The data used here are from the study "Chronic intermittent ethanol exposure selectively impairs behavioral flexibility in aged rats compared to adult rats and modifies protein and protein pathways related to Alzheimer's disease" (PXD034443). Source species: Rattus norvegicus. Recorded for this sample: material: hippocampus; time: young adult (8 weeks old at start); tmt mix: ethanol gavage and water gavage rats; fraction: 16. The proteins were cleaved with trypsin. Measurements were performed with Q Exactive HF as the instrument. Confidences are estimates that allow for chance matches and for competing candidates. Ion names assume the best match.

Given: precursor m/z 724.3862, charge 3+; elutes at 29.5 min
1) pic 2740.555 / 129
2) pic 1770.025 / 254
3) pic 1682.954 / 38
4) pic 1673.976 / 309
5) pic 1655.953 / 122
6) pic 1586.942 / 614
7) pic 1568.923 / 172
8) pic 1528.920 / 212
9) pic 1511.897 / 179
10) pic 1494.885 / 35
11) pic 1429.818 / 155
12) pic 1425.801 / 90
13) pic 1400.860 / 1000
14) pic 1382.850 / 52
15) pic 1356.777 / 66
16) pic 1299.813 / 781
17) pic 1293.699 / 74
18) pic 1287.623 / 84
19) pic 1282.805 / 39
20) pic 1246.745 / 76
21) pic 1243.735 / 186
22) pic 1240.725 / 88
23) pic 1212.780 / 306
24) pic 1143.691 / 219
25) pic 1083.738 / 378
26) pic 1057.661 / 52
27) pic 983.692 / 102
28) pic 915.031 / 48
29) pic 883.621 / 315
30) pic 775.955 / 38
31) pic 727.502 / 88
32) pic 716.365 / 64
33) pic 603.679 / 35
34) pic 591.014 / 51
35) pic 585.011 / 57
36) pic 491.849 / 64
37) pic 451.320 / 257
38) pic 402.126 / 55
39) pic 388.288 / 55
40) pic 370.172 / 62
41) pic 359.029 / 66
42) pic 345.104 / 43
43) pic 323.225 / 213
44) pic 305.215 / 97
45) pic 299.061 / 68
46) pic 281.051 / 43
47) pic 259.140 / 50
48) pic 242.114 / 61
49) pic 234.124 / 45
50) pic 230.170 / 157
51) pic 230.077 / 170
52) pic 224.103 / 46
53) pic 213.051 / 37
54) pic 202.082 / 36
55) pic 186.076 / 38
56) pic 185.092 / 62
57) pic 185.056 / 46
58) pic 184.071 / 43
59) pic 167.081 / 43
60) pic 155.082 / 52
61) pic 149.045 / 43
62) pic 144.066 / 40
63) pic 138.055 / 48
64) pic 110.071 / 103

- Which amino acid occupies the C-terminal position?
  Lysine, symbol K.

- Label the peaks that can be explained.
  m/z 155.082: int(GP)
m/z 167.081: int(PS-18)
m/z 185.092: int(PS)
m/z 202.082: a2
m/z 213.051: b2-17
m/z 224.103: int(GPS-18)
m/z 230.077: b2
m/z 242.114: int(GPS)
m/z 305.215: cleaved tag
m/z 345.104: b3
m/z 370.172: int(PSGQ)
m/z 402.126: b4
m/z 451.320: y1
m/z 491.849: y3^2
m/z 883.621: y2
m/z 1083.738: y4
m/z 1212.780: y5
m/z 1299.813: y6
m/z 1382.850: y7-18
m/z 1400.860: y7
m/z 1511.897: y8-17
m/z 1528.920: y8
m/z 1568.923: y9-17
m/z 1655.953: y10-17
m/z 1770.025: y11

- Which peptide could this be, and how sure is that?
  NDDGPSGQTSETVK(tmtpro)K(tmtpro)
Certainty: confident
Other candidates: none

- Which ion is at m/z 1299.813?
  m/z 1299.813 is labelled y6, which refers to the last 6 residues (SETVKK), charge 1+.

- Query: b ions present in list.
  b2, b3 and b4.

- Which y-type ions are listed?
  y1, y2, y3, y4, y5, y6, y7, y8 and y11.

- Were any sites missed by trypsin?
  Total missed: 1 (after K14).